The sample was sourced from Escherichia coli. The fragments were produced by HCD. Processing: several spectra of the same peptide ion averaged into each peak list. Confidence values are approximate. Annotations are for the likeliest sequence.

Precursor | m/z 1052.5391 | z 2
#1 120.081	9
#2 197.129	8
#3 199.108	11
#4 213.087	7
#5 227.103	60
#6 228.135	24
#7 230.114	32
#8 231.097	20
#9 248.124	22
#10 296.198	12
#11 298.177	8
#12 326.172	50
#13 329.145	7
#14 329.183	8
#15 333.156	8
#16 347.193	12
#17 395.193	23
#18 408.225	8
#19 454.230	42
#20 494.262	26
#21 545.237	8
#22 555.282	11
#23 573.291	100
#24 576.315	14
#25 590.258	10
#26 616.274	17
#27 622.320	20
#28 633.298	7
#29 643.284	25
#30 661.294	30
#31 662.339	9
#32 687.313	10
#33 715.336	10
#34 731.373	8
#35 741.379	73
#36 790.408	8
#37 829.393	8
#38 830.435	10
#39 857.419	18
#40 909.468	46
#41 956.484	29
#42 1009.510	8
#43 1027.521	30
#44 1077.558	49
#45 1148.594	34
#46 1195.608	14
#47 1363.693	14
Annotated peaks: y2 at 248.12; y3 at 347.19; y5 at 573.29; y7 at 741.38; y9 at 909.47; y11 at 1077.56; y12 at 1148.59; b3 at 333.16; b6 at 590.26; b7 at 661.29; b9 at 857.42; b10 at 956.48; b11 at 1027.52; b13 at 1195.61; b15 at 1363.69; y2-H2O at 230.11; y2-NH3 at 231.10; y3-H2O at 329.18; y5-H2O at 555.28; b7-H2O at 643.28; b11-H2O at 1009.51; a7 at 633.30; PV internal at 197.13; PE-CO internal at 199.11; PE internal at 227.10; VQ internal at 228.14; PVV internal at 296.20; PEV internal at 326.17; GEAA internal at 329.15; PAPE internal at 395.19; PEVQ internal at 454.23; PAPEV internal at 494.26; PAPEVQ internal at 622.32; F immonium at 120.08
Best hit: FGQGEAAPVVAPAPAPAPEVQT [99%]
Modified residues: none
Elemental formula: C95H146N24O30
Theoretical neutral mass: 2103.0637 Da
Intensity explained: 88%
Bond coverage: 11 of 21
Protein's organism: Escherichia coli